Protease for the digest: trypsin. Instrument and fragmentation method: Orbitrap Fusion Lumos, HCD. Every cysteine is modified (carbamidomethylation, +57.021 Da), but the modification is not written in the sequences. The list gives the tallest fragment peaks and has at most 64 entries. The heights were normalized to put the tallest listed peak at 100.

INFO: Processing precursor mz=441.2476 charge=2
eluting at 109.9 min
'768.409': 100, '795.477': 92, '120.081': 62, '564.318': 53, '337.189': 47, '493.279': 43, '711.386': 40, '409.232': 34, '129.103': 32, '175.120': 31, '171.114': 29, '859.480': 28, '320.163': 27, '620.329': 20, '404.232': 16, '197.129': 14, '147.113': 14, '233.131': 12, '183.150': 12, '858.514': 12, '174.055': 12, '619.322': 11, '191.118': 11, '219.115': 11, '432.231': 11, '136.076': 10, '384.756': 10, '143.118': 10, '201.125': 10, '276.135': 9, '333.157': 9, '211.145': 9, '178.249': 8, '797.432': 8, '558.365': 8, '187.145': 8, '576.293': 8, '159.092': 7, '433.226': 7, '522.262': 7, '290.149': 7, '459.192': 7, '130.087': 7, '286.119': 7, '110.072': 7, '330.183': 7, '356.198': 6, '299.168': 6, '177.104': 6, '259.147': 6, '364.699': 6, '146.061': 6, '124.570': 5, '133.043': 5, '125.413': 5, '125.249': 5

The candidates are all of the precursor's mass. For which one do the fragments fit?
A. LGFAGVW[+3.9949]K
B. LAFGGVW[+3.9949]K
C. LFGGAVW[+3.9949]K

Option A. Count of matched b and y ions: 8 for A, 4 for B and 4 for C.

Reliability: probable, 90%
Matched peaks:
mz,ion
147.113,y1
337.189,y2
493.279,y4
564.318,y5
711.386,y6
356.198,y6²⁺
768.409,y7
171.114,b2
129.103,y1-H2O
130.087,y1-NH3
320.163,y2-NH3
143.118,a2
191.118,internal FA-CO
219.115,internal FA
276.135,internal GFA
290.149,internal VW[+3.9949]
333.157,internal GFAG
120.081,imm F
159.092,imm W